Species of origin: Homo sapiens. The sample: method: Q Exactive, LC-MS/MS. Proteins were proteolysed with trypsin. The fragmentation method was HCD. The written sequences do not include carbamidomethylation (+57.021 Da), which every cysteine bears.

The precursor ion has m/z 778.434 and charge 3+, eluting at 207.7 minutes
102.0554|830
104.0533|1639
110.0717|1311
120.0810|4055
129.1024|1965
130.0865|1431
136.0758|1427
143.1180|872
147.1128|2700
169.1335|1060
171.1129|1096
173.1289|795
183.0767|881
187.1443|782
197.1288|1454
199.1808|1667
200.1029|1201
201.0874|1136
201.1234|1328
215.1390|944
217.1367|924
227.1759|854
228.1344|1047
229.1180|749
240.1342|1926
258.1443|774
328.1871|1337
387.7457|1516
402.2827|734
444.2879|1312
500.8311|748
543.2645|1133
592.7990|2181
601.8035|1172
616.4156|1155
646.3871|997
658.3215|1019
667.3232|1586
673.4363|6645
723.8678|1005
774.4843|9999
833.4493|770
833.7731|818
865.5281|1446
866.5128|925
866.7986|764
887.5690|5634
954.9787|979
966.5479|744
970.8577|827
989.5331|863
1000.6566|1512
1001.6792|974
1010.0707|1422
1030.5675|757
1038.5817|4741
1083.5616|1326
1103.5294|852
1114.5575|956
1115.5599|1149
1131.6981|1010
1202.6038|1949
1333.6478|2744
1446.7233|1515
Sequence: GSIGSSDIRETVMIITGTLVRK
Match confidence: 99%
Competing matches: -
Theoretical neutral mass: 2332.2784 Da
Share of listed intensity explained: 74%
Bonds covered: 13 of 21
From protein: Microsomal triglyceride transfer protein large subunit (MTTP, P55157)
Location: 417-438
Organism: Homo sapiens
Neutral mass: 2332.280 Da
Stretches of unproven order: G1-I3, S6-D7, I8-T11, T18-L19, V20-R21
Explained peaks: 147.1128 [y1]; 402.2827 [y3]; 616.4156 [y5]; 673.4363 [y6]; 774.4843 [y7]; 387.7457 [y7++]; 887.5690 [y8]; 444.2879 [y8++]; 1000.6566 [y9]; 500.8311 [y9++]; 1131.6981 [y10]; 865.5281 [y15++]; 966.5479 [y17++]; 1010.0707 [y18++]; 1038.5817 [y19++]; 258.1443 [b3]; 1103.5294 [b11]; 1202.6038 [b12]; 601.8035 [b12++]; 1333.6478 [b13]; 667.3232 [b13++]; 1446.7233 [b14]; 723.8678 [b14++]; 129.1024 [y1-H2O]; 130.0865 [y1-NH3]; 240.1342 [b3-H2O]; 543.2645 [b11-H2O++]; 592.7990 [b12-H2O++]; 658.3215 [b13-H2O++]; 143.1180 [int IG-CO]; 171.1129 [int IG]; 173.1289 [int SI-CO]; 187.1443 [int IT-CO]; 197.1288 [int IT-H2O]; 199.1808 [int II-CO]; 201.1234 [int SI]; 215.1390 [int IT]; 227.1759 [int II]; 229.1180 [int DI]; 102.0554 [Imm-E]; 104.0533 [Imm-M]